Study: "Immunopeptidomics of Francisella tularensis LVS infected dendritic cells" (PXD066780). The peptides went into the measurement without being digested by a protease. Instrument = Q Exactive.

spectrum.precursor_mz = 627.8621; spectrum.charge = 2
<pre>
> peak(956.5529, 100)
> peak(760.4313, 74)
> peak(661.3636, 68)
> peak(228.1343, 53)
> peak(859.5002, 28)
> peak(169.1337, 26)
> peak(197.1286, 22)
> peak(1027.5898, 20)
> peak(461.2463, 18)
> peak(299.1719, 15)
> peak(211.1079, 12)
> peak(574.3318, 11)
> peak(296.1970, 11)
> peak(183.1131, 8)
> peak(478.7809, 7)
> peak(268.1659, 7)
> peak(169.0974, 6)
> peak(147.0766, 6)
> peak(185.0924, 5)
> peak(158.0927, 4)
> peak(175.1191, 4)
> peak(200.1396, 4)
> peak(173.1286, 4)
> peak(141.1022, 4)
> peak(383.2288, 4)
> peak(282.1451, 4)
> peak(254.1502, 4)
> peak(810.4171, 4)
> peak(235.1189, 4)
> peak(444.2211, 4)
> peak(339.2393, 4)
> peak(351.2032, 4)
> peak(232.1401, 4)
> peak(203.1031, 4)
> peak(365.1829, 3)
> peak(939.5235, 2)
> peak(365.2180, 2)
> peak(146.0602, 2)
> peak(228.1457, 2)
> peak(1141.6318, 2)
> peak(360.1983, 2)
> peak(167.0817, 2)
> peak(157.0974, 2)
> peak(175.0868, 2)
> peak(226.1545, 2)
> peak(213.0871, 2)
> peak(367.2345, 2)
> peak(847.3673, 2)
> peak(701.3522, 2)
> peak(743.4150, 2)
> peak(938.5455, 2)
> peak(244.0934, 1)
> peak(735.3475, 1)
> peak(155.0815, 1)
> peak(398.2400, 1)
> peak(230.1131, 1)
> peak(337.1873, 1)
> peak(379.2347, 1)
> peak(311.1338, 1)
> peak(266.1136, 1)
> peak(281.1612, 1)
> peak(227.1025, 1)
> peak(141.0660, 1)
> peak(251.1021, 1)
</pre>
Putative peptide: LNAPVVSITQGR, near certain, 99%
Elemental formula: C54H95N17O17 | Theoretical neutral mass: 1253.7092 Da | Bond coverage: 11 of 11 | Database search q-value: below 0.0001 | Species: Mus musculus | Observed mass: 1253.710 Da
Labelled peaks: 175.1191 is y1+, 232.1401 is y2+, 360.1983 is y3+, 461.2463 is y4+, 574.3318 is y5+, 661.3636 is y6+, 760.4313 is y7+, 859.5002 is y8+, 956.5529 is y9+, 478.7809 is y9++, 1027.5898 is y10+, 1141.6318 is y11+, 228.1343 is b2+, 299.1719 is b3+, 158.0927 is y1-NH3+, 444.2211 is y4-NH3+, 938.5455 is y9-H2O+, 939.5235 is y9-NH3+, 211.1079 is b2-NH3+, 281.1612 is b3-H2O+, 282.1451 is b3-NH3+, 200.1396 is a2+, 141.1022 is int. AP-CO, 169.0974 is int. AP, 169.1337 is int. PV-CO, 197.1286 is int. PV, 230.1131 is int. TQ, 268.1659 is int. APV, 296.1970 is int. PVV, 367.2345 is int. APVV, 383.2288 is int. PVVS